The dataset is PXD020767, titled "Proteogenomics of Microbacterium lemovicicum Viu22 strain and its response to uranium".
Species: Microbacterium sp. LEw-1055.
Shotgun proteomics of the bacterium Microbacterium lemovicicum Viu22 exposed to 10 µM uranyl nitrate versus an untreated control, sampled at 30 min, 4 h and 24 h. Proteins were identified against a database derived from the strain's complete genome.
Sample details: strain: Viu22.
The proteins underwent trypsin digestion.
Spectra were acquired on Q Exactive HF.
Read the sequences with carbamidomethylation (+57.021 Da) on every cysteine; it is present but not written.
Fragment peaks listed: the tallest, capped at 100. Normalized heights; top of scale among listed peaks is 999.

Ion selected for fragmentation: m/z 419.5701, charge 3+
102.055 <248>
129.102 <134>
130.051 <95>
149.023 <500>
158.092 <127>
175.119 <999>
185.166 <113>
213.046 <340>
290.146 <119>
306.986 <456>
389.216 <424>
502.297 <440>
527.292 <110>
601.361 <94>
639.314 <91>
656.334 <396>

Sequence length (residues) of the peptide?
It has 10 residues.

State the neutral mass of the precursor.
The expression (m/z − 1.00728) × 3 evaluates to 1255.688 Da.

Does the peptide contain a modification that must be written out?
No reportable modification.

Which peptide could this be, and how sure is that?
{"QRELEVLVDR": 0.99}

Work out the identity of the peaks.
immonium E: 102.055
y1-NH3: 158.092
y1: 175.119
y2: 290.146
y3: 389.216
y4: 502.297
b4: 527.292
y5: 601.361
b5-NH3: 639.314
b5: 656.334

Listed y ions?
y1, y2, y3, y4 and y5.

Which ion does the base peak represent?
The signal at m/z 175.119 is annotated y1: the last residue (R), charge 1+.